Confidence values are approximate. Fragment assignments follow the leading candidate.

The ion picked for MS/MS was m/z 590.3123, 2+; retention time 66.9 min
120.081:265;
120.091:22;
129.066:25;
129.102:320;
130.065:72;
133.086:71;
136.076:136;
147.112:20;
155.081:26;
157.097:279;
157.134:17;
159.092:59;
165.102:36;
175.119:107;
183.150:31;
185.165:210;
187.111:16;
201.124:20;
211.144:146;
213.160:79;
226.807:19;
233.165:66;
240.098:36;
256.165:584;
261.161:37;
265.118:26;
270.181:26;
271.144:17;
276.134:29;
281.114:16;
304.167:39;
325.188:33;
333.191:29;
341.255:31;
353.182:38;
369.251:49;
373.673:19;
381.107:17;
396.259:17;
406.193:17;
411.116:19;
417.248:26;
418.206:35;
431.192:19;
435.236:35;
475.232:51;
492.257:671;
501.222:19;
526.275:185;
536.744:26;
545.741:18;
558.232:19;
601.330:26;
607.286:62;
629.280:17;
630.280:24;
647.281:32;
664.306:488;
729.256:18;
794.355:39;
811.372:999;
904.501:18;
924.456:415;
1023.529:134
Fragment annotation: 175.119 (y1); 435.236 (y3); 492.257 (y4); 607.286 (y5); 664.306 (y6); 811.372 (y7); 406.193 (y7++); 924.456 (y8); 1023.529 (y9); 157.097 (b2); 256.165 (b3); 369.251 (b4); 418.206 (y3-NH3); 475.232 (y4-NH3); 647.281 (y6-NH3); 794.355 (y7-NH3); 129.102 (a2); 341.255 (a4); 155.081 (internal GP); 185.165 (internal VI-CO); 213.160 (internal VI); 233.165 (internal IF-CO); 261.161 (internal IF); 417.248 (internal VIFG); 120.081 (imm. F); 136.076 (imm. Y)
Sequence: GVVIFGDGPYR (99%)
Modified residues: none
Chemical formula: C55H82N14O15
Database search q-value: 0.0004
Order not fixed by the main ion series: G1-V2, P9-Y10

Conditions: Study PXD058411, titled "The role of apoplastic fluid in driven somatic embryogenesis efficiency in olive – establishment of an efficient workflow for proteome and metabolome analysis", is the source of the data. Taxonomy: Olea europaea subsp. europaea. Conditions of this sample: strain: cultivar Galega vulgar, embryogenic line; material: conditioned culture medium (secretome). Protein digestion was performed with trypsin. These spectra were measured on Orbitrap Exploris 240.